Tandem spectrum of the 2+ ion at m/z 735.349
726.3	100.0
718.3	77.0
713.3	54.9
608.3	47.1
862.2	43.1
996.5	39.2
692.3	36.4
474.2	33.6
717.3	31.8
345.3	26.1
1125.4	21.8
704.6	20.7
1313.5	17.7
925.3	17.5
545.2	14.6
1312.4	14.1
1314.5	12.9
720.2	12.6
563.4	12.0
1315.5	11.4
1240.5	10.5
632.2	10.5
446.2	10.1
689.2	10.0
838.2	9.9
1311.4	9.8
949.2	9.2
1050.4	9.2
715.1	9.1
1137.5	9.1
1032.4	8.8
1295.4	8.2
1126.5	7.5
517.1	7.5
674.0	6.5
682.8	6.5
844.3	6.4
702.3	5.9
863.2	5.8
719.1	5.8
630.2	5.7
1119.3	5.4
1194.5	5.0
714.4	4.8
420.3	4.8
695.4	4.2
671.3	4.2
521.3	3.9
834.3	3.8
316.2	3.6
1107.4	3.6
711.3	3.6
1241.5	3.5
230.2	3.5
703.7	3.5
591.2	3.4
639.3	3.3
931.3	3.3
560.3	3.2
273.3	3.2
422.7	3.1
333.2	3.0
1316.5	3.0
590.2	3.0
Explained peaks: 333.2 [y3], 420.3 [y4], 521.3 [y5], 608.3 [y6], 838.2 [y8], 925.3 [y9], 996.5 [y10], 1125.4 [y11], 563.4 [y11(2+)], 345.3 [b1], 474.2 [b2], 545.2 [b3], 632.2 [b4], 862.2 [b6], 949.2 [b7], 1050.4 [b8], 1137.5 [b9], 1194.5 [b10], 1295.4 [b11], 316.2 [y3-NH3], 590.2 [y6-H2O], 591.2 [y6-NH3], 720.2 [y7-NH3], 1107.4 [y11-H2O], 715.1 [b5-H2O], 844.3 [b6-H2O], 931.3 [b7-H2O], 1032.4 [b8-H2O], 1119.3 [b9-H2O], 446.2 [a2], 517.1 [a3], 834.3 [a6], 726.3 [precursor-H2O(2+)], 863.2 [b6 isotope], 1126.5 [y11 isotope]
Sequence: (tmt)-DEASTESTSGTR (confidence 99%)
Mods: a TMT 6/10/11-plex tag on the N-terminus
Cleavages seen: 10 of 11
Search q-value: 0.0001
Source protein: Armadillo repeat containing, X-linked 4 (Armcx4, E9PWM3)
Residues: 1619-1630
Precursor neutral mass: 1468.683 Da

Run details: The biological material was derived from Mus musculus. enzyme=trypsin. Dissociation method: CID. Expect fragment mass errors of up to 0.5 m/z.